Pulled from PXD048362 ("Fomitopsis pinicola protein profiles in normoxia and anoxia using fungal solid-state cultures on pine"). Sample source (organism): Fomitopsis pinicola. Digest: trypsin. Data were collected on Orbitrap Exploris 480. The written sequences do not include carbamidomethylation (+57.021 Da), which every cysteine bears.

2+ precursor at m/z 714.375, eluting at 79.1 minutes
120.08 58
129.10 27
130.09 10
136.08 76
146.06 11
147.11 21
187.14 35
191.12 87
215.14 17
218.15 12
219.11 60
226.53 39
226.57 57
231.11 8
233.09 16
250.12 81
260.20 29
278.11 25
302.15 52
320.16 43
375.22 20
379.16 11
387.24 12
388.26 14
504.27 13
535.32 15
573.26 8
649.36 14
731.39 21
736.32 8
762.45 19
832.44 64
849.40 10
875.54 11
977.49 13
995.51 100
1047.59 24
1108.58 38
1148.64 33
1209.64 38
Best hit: AFTLYTNLEDLK
Estimated probability: 0.99
Chemical formula: C66H102N14O21
Matched intensity: 66%
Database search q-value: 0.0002
Protein: FAD/NAD-binding domain-containing protein (FOMPIDRAFT_143501, S8F254)
Position in protein: 179-190
Measured neutral mass: 1426.735 Da
Residues the ladder does not order: A1-F2, N7-L8
Peak annotations: {"y1": 147.11, "y2": 260.20, "y3": 375.22, "y4": 504.27, "y6": 731.39, "y7": 832.44, "y8": 995.51, "y9": 1108.58, "y10": 1209.64, "b2": 219.11, "b3": 320.16, "y1-18": 129.10, "y1-17": 130.09, "y8-18": 977.49, "b3-18": 302.15, "a2": 191.12, "internal TL-28": 187.14, "internal TL": 215.14, "imm F": 120.08, "imm Y": 136.08}
Likely co-fragmented peptide: NYTGDILNFGLAK, charge 2, m/z 713.37; its peaks: y2 218.15, b2 278.11, b3 379.16, y4 388.26, y5 535.32, y6 649.36, y7 762.45, y10 1047.59